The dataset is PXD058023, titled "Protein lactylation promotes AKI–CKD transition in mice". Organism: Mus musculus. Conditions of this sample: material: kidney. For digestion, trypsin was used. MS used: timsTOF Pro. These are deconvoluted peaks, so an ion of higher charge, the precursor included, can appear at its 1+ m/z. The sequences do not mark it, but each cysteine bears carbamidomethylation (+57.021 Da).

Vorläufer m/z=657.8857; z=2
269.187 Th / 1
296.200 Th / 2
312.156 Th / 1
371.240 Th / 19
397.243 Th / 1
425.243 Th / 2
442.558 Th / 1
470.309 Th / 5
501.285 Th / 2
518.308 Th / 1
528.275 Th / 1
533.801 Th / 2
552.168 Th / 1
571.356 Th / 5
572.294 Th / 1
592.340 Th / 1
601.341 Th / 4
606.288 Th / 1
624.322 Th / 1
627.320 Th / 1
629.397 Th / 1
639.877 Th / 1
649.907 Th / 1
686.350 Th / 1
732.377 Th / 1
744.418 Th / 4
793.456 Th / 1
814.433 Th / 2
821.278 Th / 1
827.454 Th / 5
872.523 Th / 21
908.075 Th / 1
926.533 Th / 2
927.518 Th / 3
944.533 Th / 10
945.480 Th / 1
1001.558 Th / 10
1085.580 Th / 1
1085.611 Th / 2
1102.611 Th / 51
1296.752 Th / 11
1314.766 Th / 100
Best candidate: IVTEK(hib)STVPVR [leaning]
Neutral mass: 1313.757 Da
Matched peaks: 371.240 = y3, 470.309 = y4, 571.356 = y5, 872.523 = y7, 1001.558 = y8, 501.285 = y8^2+, 1102.611 = y9, 601.341 = y10^2+, 744.418 = b6, 944.533 = b8, 1085.580 = y9-17, 592.340 = y10-18^2+, 296.200 = b3-18, 425.243 = b4-18, 827.454 = b7-18, 1314.766 = parent, 397.243 = TVPV internal